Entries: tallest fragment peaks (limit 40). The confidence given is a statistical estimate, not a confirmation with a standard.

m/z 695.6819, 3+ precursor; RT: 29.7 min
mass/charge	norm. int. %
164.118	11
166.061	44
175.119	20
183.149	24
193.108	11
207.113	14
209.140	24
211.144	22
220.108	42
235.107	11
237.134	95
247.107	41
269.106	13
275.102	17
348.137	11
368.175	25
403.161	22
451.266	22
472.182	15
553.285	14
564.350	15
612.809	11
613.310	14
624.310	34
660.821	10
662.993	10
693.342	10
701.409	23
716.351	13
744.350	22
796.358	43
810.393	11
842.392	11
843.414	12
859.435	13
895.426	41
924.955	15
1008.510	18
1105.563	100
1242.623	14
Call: VHMSFLQHPLVGDTAYGGR
ID confidence: 0.99
Chemical formula: C93H141N27O26S
Calculated mass: 2084.0262 Da
Explained intensity: 61%
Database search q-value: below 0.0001
Protein match: Pseudouridine synthase (rluD, B6EGD4)
Position in protein: 238-256
Neutral mass: 2084.024 Da
Stretches of unproven order: V1-H2, S4-Q7, G12-D13, T14-G18
Explained peaks: 175.119 -> y1, 183.149 -> int PL-CO, 207.113 -> int SF-CO, 209.140 -> a2, 211.144 -> int PL, 235.107 -> int SF, 237.134 -> b2, 269.106 -> int HM, 368.175 -> b3, 553.285 -> y11 2+, 612.809 -> y12-H2O 2+, 613.310 -> y12-H2O 2+ M+1, 624.310 -> y6, 796.358 -> y8, 843.414 -> b7, 859.435 -> y16 2+, 895.426 -> y9, 924.955 -> y17 2+, 1008.510 -> y10, 1105.563 -> y11, 1242.623 -> y12

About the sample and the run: Species: Aliivibrio salmonicida LFI1238. Sample conditions: strain: LFI1238; medium: minimal medium with 1% beta-chitin as sole carbon source; time: mid-exponential phase. Digest: trypsin. MS/MS on Q Exactive, fragmentation by HCD.